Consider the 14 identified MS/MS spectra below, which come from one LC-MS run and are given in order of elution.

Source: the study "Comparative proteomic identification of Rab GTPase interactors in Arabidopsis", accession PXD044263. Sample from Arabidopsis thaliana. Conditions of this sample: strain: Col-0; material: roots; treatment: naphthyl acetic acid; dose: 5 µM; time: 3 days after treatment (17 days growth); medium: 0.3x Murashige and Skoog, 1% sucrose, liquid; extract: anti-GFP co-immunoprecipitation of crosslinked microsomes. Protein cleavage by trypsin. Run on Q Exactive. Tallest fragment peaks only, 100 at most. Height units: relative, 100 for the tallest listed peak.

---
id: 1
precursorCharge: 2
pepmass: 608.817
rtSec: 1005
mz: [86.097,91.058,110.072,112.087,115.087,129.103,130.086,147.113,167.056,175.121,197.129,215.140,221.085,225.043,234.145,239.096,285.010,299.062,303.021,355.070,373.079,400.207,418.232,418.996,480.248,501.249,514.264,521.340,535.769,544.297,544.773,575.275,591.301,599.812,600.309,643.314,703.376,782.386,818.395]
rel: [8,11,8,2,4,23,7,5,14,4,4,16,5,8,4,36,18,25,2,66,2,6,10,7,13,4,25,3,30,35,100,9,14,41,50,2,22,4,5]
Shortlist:
1. ELRDERPSSK 0.99
Calculated mass: 1215.6208 Da
Residues the ladder does not order: L2-R3, P7-S8
Marked peaks: 147.113: y1; 234.145: y2; 418.232: y4; 703.376: y6; 818.395: y7; 544.297: y9++; 514.264: b4; 643.314: b5; 400.207: b6++; 535.769: b9++; 129.103: y1-H2O; 130.086: y1-NH3; 782.386: b6-NH3; 215.140: a2; 599.812: precursor-H2O++; 600.309: precursor-NH3++; 86.097: immonium L/I; 112.087: immonium R-NH3

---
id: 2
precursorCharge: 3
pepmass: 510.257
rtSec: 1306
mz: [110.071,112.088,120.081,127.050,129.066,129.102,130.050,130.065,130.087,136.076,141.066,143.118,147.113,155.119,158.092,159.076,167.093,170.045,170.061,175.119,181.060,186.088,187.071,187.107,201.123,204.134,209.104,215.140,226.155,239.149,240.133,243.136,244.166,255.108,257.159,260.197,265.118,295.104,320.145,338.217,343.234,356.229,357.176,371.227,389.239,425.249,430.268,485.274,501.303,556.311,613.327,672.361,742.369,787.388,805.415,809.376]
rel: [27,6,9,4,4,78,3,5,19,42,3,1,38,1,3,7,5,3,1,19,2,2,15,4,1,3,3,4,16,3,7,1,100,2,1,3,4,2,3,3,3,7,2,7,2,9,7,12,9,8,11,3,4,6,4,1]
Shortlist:
1. KQVEAGEDGNASVPK 0.99
Calculated mass: 1527.7529 Da
Residues the ladder does not order: K1-Q2, G9-N10
Marked peaks: 147.113: y1; 244.166: y2; 343.234: y3; 430.268: y4; 501.303: y5; 672.361: y7; 787.388: y8; 257.159: b2; 356.229: b3; 485.274: b4; 243.136: b4++; 556.311: b5; 613.327: b6; 742.369: b7; 129.102: y1-H2O; 130.087: y1-NH3; 226.155: y2-H2O; 239.149: b2-H2O; 240.133: b2-NH3; 120.081: b2-H2O++; 338.217: b3-H2O; 129.066: int(AG); 141.066: int(AS-H2O); 158.092: int(NA-CO); 159.076: int(AS); 186.088: int(NA); 187.071: int(GE); 187.107: int(SV); 357.176: int(QVE)

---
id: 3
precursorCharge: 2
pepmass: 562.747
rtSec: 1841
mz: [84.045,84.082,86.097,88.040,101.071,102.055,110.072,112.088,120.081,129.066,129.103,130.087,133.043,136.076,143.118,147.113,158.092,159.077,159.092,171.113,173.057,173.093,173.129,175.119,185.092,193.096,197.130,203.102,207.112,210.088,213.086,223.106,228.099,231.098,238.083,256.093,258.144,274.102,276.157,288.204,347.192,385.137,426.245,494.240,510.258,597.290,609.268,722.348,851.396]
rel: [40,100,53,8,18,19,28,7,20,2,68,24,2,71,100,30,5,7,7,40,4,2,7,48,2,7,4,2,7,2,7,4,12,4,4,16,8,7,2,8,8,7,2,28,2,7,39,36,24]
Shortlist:
1. DGTEIDSTMR 0.99
Calculated mass: 1123.4816 Da
Residues the ladder does not order: D1-G2, S7-M9
Marked peaks: 175.119: y1; 494.240: y4; 609.268: y5; 722.348: y6; 851.396: y7; 173.057: b2; 274.102: b3; 158.092: y1-NH3; 256.093: b3-H2O; 385.137: b4-H2O; 88.040: a1; 84.045: immonium E-H2O; 86.097: immonium L/I; 102.055: immonium E; 112.088: immonium R-NH3

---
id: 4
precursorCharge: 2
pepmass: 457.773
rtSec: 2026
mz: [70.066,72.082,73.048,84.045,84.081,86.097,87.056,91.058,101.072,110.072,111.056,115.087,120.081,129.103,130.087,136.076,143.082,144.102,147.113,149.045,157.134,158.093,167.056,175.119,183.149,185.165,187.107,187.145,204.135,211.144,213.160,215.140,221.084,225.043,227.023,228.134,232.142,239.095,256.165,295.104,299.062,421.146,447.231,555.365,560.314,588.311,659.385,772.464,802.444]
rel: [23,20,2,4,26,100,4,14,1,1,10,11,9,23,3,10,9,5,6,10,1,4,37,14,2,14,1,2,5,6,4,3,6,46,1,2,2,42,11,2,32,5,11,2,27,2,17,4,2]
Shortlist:
1. AALVLNASR 0.99
Calculated mass: 913.5345 Da
Residues the ladder does not order: N6-S8
Marked peaks: 175.119: y1; 447.231: y4; 560.314: y5; 659.385: y6; 772.464: y7; 143.082: b2; 256.165: b3; 158.093: y1-NH3; 115.087: a2; 72.082: immonium V; 86.097: immonium L/I; 87.056: immonium N

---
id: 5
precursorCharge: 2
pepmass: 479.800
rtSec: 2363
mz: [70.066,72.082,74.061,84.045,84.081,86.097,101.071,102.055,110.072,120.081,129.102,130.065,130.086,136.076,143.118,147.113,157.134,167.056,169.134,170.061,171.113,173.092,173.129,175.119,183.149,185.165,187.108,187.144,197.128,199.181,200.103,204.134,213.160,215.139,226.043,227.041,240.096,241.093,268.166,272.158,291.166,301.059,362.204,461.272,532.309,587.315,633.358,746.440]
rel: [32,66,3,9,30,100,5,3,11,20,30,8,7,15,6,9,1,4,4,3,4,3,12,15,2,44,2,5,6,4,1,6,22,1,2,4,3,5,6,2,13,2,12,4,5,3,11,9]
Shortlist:
1. VLLTAVASGK 0.99
Calculated mass: 957.5859 Da
Residues the ladder does not order: V1-L2
Marked peaks: 147.113: y1; 204.134: y2; 291.166: y3; 362.204: y4; 461.272: y5; 532.309: y6; 633.358: y7; 746.440: y8; 213.160: b2; 129.102: y1-H2O; 130.086: y1-NH3; 187.108: y2-NH3; 185.165: a2; 143.118: int(AV-CO); 171.113: int(AV); 173.092: int(TA); 187.144: int(LT-CO); 197.128: int(LT-H2O); 215.139: int(LT); 272.158: int(TAV); 72.082: immonium V; 74.061: immonium T; 84.081: immonium K-NH3; 86.097: immonium L/I

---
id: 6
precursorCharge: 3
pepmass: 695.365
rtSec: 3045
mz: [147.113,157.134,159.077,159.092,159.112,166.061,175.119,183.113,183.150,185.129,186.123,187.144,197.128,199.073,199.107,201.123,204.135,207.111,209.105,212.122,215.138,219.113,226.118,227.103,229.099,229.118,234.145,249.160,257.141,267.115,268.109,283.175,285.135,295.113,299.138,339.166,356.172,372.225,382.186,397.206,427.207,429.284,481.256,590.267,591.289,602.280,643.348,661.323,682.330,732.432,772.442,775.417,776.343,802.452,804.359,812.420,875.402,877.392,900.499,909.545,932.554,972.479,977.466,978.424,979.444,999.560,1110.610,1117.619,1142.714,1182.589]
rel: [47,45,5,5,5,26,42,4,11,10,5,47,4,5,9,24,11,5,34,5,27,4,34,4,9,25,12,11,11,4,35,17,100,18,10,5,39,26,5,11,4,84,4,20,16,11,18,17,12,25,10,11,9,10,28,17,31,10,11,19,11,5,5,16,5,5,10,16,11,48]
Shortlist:
1. FHAAYVDAVSNPFHVPGKK 0.99
Calculated mass: 2083.0639 Da
Residues the ladder does not order: F1-H2, V6-D7, S10-N11, P12-V15, P16-K18
Marked peaks: 147.113: y1; 429.284: y4; 909.545: y8; 1110.610: y10; 285.135: b2; 356.172: b3; 427.207: b4; 590.267: b5; 804.359: b7; 875.402: b8; 257.141: a2; 283.175: int(PGK); 382.186: int(PFH); 481.256: int(PFHV)

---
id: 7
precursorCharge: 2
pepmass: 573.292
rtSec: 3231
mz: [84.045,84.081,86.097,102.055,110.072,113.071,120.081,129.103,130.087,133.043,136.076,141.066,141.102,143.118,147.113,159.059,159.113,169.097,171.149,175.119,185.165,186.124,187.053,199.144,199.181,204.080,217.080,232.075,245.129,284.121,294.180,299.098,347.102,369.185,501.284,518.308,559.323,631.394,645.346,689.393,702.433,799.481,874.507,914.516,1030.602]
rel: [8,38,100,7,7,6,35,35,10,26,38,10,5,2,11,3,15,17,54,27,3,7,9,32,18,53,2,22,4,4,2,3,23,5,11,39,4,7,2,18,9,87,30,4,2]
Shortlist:
1. C[+57.0215]ADPALPFVR 0.99
Calculated mass: 1144.5699 Da
Residues the ladder does not order: C1-A2, P7-V9
Marked peaks: 175.119: y1; 518.308: y4; 631.394: y5; 702.433: y6; 799.481: y7; 914.516: y8; 232.075: b2; 347.102: b3; 501.284: y4-NH3; 133.043: a1; 204.080: a2; 141.102: int(PA-CO); 169.097: int(PA); 245.129: int(PF); 86.097: immonium L/I; 120.081: immonium F

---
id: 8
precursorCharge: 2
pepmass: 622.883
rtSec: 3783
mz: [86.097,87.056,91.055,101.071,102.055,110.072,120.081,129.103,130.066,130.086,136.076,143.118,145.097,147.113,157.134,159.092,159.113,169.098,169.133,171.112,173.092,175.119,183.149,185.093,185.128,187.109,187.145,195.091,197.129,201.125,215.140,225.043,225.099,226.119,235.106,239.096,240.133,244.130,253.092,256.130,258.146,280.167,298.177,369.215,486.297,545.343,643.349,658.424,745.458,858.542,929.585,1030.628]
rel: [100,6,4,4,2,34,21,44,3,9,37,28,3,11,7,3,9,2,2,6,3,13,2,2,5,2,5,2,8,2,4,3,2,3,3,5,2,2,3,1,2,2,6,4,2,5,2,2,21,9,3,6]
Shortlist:
1. LTTAISLSVIAR 0.99
Calculated mass: 1243.7500 Da
Residues the ladder does not order: L1-T2, S8-A11
Marked peaks: 175.119: y1; 545.343: y5; 658.424: y6; 745.458: y7; 858.542: y8; 929.585: y9; 1030.628: y10; 215.140: b2; 197.129: b2-H2O; 298.177: b3-H2O; 369.215: b4-H2O; 187.145: a2; 86.097: immonium L/I

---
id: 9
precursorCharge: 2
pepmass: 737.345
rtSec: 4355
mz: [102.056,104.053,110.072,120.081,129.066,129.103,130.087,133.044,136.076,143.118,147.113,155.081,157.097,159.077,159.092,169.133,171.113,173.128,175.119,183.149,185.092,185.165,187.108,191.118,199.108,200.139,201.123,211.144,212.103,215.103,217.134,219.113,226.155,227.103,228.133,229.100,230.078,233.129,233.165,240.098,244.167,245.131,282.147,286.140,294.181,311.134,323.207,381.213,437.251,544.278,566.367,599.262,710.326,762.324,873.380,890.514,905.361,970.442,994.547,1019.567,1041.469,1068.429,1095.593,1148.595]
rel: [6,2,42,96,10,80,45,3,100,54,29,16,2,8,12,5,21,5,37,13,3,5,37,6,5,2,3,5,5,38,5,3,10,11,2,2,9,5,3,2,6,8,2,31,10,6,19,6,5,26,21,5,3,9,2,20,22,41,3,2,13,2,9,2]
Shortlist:
1. DVAFAPYGEYWR 0.98
Calculated mass: 1472.6725 Da
Residues the ladder does not order: D1-V2, F4-A5, P6-Y7, G8-W11
Marked peaks: 175.119: y1; 710.326: y5; 970.442: y7; 215.103: b2; 286.140: b3; 187.108: a2; 102.056: immonium E; 120.081: immonium F; 136.076: immonium Y; 159.092: immonium W

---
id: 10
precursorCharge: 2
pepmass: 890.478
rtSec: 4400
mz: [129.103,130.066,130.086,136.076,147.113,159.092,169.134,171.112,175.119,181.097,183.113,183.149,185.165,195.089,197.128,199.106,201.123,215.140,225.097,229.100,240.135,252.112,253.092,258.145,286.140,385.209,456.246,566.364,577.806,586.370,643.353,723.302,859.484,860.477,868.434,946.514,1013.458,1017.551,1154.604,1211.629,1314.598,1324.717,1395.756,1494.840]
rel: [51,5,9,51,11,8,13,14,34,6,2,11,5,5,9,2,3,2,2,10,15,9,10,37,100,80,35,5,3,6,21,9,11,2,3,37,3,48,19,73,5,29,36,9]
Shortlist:
1. [+42.0106]-SGVVALGHASSWGAALVR 0.99
Calculated mass: 1778.9428 Da
Residues the ladder does not order: S1-V3, S11-W12, G13-V17
Marked peaks: 175.119: y1; 586.370: y6; 859.484: y8; 946.514: y9; 1017.551: y10; 1154.604: y11; 577.806: y11++; 1211.629: y12; 1324.717: y13; 1395.756: y14; 1494.840: y15; 286.140: b3; 385.209: b4; 456.246: b5; 258.145: a3; 171.112: int(VA); 195.089: int(GH); 159.092: immonium W

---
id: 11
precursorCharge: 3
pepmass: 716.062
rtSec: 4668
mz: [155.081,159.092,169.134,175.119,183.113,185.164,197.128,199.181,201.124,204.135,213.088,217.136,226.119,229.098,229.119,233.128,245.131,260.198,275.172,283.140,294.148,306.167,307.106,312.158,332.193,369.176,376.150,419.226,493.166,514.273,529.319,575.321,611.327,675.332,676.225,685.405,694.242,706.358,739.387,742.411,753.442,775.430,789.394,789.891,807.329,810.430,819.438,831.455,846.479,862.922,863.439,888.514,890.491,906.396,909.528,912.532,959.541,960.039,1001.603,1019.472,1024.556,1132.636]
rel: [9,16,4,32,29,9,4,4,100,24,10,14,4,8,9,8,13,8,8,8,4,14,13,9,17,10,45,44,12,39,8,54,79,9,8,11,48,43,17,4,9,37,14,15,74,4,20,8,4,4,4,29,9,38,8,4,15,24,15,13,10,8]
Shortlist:
1. EVTGVFRPGVLTALMGVSGAGK 0.90
Calculated mass: 2145.1616 Da
Residues the ladder does not order: E1-V2, T3-A13, G16-V17, G21-K22
Marked peaks: 204.135: y2; 275.172: y3; 332.193: y4; 419.226: y5; 575.321: y7; 706.358: y8; 819.438: y9; 959.541: y20++; 229.119: b2; 312.158: b3-H2O; 369.176: b4-H2O; 1024.556: b10-H2O; 201.124: a2; 960.039: y20++ isotope

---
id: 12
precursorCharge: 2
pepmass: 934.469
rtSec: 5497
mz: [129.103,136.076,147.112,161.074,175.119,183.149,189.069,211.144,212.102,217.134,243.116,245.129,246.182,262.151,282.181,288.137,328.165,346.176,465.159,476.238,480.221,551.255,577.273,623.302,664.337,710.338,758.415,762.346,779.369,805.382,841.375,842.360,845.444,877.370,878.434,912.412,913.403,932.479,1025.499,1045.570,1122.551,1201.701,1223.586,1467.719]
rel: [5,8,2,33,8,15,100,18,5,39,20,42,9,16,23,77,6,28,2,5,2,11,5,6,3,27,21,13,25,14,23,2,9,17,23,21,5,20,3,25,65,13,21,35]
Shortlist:
1. GMVLPFTPLAMSFDDVK 0.99
Calculated mass: 1866.9260 Da
Residues the ladder does not order: G1-M2, P5-F6
Marked peaks: 147.112: y1; 246.182: y2; 476.238: y4; 623.302: y5; 710.338: y6; 841.375: y7; 912.412: y8; 1025.499: y9; 1122.551: y10; 1223.586: y11; 1467.719: y13; 189.069: b2; 288.137: b3; 129.103: y1-H2O; 161.074: a2; 183.149: int(LP-CO); 211.144: int(LP); 217.134: int(PF-CO); 245.129: int(PF); 282.181: int(PLA); 328.165: int(PFT-H2O); 346.176: int(PFT); 465.159: int(SFDD)

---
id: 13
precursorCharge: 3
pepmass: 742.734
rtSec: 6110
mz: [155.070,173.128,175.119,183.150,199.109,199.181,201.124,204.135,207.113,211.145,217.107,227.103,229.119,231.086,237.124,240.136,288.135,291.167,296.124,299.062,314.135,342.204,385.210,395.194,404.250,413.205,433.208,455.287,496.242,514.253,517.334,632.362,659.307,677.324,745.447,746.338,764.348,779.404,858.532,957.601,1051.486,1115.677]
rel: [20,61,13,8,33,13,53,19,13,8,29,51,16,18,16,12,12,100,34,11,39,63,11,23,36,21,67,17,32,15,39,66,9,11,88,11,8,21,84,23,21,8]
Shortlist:
1. VTPESVTYSFGTVLLDLLSGK 0.99
Calculated mass: 2225.1831 Da
Residues the ladder does not order: V1-T2, P3-S5, V6-F10, G11-T12, G20-K21
Marked peaks: 204.135: y2; 291.167: y3; 404.250: y4; 517.334: y5; 632.362: y6; 745.447: y7; 858.532: y8; 957.601: y9; 1115.677: y11; 201.124: b2; 514.253: b5; 496.242: b5-H2O; 173.128: a2; 199.109: int(TP); 227.103: int(PE); 229.119: int(LD); 296.124: int(PES-H2O); 314.135: int(PES); 342.204: int(LLD); 413.205: int(PESV); 455.287: int(LLDL)

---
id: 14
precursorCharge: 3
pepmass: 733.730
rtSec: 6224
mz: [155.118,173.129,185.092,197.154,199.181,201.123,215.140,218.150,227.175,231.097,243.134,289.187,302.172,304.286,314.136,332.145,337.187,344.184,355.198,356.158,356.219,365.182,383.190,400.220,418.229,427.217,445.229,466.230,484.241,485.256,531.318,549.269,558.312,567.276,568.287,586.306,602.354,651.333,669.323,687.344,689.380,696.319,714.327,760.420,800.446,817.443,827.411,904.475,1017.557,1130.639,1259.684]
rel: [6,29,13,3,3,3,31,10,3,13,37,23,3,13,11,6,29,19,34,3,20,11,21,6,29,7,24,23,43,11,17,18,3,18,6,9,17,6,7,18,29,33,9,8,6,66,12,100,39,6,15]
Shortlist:
1. [-17.0265]-QASITTELIEIISGASALEAAK 0.99
Calculated mass: 2198.1682 Da
Residues the ladder does not order: Q1-I4, T6-E7, A21-K22
Marked peaks: 218.150: y2; 289.187: y3; 418.229: y4; 531.318: y5; 602.354: y6; 689.380: y7; 760.420: y8; 817.443: y9; 904.475: y10; 1017.557: y11; 1130.639: y12; 1259.684: y13; 383.190: b4; 484.241: b5; 714.327: b7; 827.411: b8; 201.123: y2-NH3; 400.220: y4-H2O; 365.182: b4-H2O; 466.230: b5-H2O; 567.276: b6-H2O; 696.319: b7-H2O; 355.198: a4; 199.181: int(LI-CO); 215.140: int(IT); 227.175: int(LI); 231.097: int(TE); 243.134: int(EL); 302.172: int(SIT); 314.136: int(TTE-H2O); 332.145: int(TTE); 344.184: int(TEL); 356.219: int(ELI); 445.229: int(ITTE)